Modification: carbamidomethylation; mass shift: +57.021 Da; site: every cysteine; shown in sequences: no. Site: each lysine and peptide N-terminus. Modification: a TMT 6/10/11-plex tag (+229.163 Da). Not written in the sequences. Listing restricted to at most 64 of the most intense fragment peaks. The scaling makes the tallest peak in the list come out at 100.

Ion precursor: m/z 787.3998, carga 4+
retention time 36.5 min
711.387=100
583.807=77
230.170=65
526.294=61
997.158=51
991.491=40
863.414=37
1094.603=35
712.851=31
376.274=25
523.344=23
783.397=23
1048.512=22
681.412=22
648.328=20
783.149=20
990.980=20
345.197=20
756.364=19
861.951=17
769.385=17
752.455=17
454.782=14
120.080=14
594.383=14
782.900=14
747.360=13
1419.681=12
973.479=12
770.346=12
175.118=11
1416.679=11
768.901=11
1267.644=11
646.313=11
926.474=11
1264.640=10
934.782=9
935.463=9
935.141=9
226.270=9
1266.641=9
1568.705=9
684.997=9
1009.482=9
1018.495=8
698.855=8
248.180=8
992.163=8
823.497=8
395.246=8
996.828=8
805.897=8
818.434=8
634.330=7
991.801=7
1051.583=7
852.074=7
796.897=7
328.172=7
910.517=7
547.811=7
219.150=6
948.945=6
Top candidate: DKSFDDEESVDGNRPSSAASAFK, high
Theoretical neutral mass: 3145.5772 Da; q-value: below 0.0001; From protein: CLIP-associating protein 2 (CLASP2, O75122)
Fragment ions: 120.080 imm F, 230.170 intact tag, 328.172 internal GNR, 345.197 b1, 376.274 y1, 395.246 b3^2, 523.344 y2, 526.294 b5^2, 547.811 y9^2, 583.807 b6^2, 594.383 y3, 648.328 b7^2, 681.412 y4, 684.997 b14^3, 711.387 y12^2, 712.851 b8^2, 747.360 b9-H2O^2, 752.455 y5, 756.364 b9^2, 768.901 y13^2, 782.900 precursor-H2O^4, 783.149 precursor-NH3^4, 783.397 precursor-NH3^4+i, 796.897 b10-H2O^2, 805.897 b10^2, 818.434 y14^2, 861.951 y15^2, 863.414 b11^2, 910.517 y7, 926.474 y16^2, 948.945 b13^2, 1048.512 y18^2, 1051.583 b5, 1094.603 y9

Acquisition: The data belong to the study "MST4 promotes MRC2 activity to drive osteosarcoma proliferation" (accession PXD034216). Source species: Homo sapiens. Sample conditions: strain: SaOS-2; material: osteosarcoma cells; tmt mix: MST4 overexpression and empty vector control, three replicates each. The peptides result from digestion with trypsin. The instrument was Orbitrap Fusion, and the fragmentation method was HCD.